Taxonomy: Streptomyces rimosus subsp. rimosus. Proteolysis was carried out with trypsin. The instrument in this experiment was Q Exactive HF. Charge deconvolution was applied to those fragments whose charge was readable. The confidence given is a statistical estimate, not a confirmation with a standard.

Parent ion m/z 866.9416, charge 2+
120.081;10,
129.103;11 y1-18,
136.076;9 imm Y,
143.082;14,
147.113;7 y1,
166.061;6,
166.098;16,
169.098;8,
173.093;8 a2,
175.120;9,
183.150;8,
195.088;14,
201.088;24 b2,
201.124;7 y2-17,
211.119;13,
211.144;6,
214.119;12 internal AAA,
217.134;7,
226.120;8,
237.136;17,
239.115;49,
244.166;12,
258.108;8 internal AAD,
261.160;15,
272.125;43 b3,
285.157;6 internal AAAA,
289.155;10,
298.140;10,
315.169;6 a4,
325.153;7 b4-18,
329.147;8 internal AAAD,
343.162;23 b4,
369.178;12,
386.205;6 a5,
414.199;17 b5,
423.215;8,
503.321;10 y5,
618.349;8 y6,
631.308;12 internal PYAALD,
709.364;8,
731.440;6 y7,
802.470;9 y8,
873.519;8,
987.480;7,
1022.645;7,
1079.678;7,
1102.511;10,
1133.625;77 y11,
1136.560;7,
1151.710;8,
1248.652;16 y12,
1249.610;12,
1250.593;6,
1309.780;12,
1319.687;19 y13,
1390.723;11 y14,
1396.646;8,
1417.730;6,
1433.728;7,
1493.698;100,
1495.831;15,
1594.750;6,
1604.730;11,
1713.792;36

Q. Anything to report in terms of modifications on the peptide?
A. No modifications to list.

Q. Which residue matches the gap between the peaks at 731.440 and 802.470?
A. A gap of 71.030 fits alanine (A), residue mass 71.037.

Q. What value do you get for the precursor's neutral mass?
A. 1731.869 Da [(m/z − 1.00728) × 2].

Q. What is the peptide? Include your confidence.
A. AEAAAADPYAALDLATAK
Confidence in the match: 99%